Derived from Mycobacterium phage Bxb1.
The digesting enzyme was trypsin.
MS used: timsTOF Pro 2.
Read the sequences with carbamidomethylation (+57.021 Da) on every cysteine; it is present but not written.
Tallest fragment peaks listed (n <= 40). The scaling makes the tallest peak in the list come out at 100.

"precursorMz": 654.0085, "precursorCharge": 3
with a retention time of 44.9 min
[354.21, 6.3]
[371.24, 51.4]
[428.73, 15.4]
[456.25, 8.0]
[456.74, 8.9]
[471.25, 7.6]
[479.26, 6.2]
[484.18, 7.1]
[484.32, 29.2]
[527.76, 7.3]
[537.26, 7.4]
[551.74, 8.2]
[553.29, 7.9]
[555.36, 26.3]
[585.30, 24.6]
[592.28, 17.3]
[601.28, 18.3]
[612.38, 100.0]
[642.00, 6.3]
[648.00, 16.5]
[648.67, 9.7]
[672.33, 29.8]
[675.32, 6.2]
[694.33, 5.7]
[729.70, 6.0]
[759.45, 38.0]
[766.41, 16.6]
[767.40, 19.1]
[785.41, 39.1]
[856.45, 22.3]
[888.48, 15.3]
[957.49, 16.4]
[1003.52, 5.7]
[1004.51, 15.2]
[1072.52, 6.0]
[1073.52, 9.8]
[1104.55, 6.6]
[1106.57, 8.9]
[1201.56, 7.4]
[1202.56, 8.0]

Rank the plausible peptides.
REDAISLATDEFGALPVR
Reliability: near certain, 99%
Close rivals: none close

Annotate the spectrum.
371.24 is y_3 +PVR; 484.32 is y_4 +L; 555.36 is y_5 +A; 612.38 is y_6 +G; 759.45 is y_7 +F; 888.48 is y_8 +E; 1003.52 is y_9 +D; 1104.55 is y_10 +T; 585.30 is b_5; 672.33 is b_6 +S; 785.41 is b_7 +L; 856.45 is b_8 +A; 428.73 is b_8++; 957.49 is b_9 +T; 479.26 is b_9++; 1072.52 is b_10 +D; 1201.56 is b_11 +E; 601.28 is b_11++; 354.21 is y_3-NH3; 767.40 is b_7-H2O; 527.76 is b_10-H2O++; 592.28 is b_11-H2O++; 694.33 is b_13-H2O++; 648.00 is prec-H2O+++; 1202.56 is b_11 M+1

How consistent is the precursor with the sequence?
The error is -1.3 ppm, given a calculated m/z of 654.0093.

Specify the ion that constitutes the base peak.
The identity of the m/z 612.38 peak is y_6: the last 6 residues (GALPVR), charge 1+.

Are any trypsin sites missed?
It contains 1, located after R1.

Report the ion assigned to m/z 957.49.
The peak at m/z 957.49 is the ion b_9, which here means the first 9 residues (REDAISLAT), charge 1+.